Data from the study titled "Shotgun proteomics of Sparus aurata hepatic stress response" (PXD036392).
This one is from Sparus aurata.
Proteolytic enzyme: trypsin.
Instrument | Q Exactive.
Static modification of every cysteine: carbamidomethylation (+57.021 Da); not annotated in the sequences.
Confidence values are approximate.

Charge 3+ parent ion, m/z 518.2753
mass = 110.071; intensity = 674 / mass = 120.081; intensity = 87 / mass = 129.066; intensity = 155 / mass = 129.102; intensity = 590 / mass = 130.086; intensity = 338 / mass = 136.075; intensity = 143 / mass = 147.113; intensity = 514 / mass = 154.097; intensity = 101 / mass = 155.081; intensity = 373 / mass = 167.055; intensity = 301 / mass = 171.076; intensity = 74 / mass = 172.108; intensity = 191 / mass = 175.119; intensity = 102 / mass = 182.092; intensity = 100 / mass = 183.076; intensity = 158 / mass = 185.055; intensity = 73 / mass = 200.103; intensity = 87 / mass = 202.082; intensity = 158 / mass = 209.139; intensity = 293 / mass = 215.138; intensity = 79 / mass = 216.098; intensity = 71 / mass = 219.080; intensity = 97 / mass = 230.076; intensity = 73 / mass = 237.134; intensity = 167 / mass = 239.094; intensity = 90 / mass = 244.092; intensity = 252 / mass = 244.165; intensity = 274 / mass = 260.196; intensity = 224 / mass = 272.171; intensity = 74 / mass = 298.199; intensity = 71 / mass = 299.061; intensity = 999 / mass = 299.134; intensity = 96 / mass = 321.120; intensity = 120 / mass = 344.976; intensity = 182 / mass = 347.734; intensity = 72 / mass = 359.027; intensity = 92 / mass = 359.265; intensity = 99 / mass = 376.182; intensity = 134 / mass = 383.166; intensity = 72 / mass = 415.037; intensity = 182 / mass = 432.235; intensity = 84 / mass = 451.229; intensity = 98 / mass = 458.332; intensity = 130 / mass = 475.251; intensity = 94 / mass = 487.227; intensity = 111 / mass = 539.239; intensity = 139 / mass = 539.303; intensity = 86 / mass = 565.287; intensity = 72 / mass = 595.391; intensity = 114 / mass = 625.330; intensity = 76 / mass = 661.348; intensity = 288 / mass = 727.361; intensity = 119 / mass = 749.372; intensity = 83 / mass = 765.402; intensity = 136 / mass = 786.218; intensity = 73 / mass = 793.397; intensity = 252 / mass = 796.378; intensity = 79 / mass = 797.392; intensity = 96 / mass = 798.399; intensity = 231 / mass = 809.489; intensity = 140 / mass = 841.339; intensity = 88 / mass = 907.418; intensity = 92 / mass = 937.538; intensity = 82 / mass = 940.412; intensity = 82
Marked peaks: y1 +K at 147.11, y2 +L at 260.20, y3 +V at 359.27, y4 +V at 458.33, y5 +H at 595.39, y5(2+) at 298.20, y6(2+) +V at 347.73, y7 +D at 809.49, y8 +Q at 937.54, b2 +QA at 200.10, y1-H2O at 129.10, y1-NH3 at 130.09, y11-NH3(2+) at 625.33, b2-H2O at 182.09, b2-NH3 at 183.08, b4-H2O at 383.17, b8-H2O at 841.34, b9-H2O at 940.41, b10-H2O(2+) at 539.24, a2 at 172.11, internal DVHV at 451.23, immonium H at 110.07
Proposed peptide: QASNSQQDVHVVLK
Confidence: 99%
PTMs: none
Molecular formula: C65H109N21O23
Theoretical neutral mass: 1551.8005 Da
Bond coverage: 9 of 13
Taxon: Sparus aurata
Precursor neutral mass: 1551.804 Da
Stretches of unproven order: Q1-A2, S3-Q6